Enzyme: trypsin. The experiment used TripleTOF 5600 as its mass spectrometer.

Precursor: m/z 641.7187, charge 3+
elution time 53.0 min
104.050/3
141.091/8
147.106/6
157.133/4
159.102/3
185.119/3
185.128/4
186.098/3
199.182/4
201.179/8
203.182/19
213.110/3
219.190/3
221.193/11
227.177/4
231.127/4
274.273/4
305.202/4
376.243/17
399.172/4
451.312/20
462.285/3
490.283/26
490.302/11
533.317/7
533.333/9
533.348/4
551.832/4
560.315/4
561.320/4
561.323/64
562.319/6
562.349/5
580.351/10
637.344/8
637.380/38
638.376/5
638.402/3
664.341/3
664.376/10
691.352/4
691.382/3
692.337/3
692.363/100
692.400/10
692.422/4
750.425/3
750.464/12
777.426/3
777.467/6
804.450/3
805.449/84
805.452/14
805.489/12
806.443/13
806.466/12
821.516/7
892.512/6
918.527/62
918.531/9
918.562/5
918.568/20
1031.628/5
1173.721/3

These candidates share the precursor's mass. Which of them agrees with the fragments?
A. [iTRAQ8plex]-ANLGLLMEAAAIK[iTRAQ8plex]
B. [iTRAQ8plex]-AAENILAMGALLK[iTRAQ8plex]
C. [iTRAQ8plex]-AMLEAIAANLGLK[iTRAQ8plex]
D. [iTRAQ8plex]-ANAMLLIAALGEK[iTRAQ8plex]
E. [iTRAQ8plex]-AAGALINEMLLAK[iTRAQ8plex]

D = [iTRAQ8plex]-ANAMLLIAALGEK[iTRAQ8plex]. Matched b and y ions per candidate: 3 for A, 2 for B, 2 for C, 14 for D and 2 for E.

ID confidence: 99%
Peak identities:
104.050 → immonium M
157.133 → int IA-CO
185.128 → int IA
199.182 → int LL-CO
227.177 → int LL
376.243 → b1
451.312 → y1
462.285 → a2
490.302 → b2
533.333 → a3
561.323 → b3
562.319 → b3 M+1
562.349 → y2-H2O
580.351 → y2
637.380 → y3
638.376 → y3 M+1
664.376 → a4
692.363 → b4
750.464 → y4
804.450 → y5-NH3
805.452 → b5
806.443 → b5 M+1
806.466 → b5 M+1
821.516 → y5
892.512 → y6
918.531 → b6
1031.628 → b7
1173.721 → b9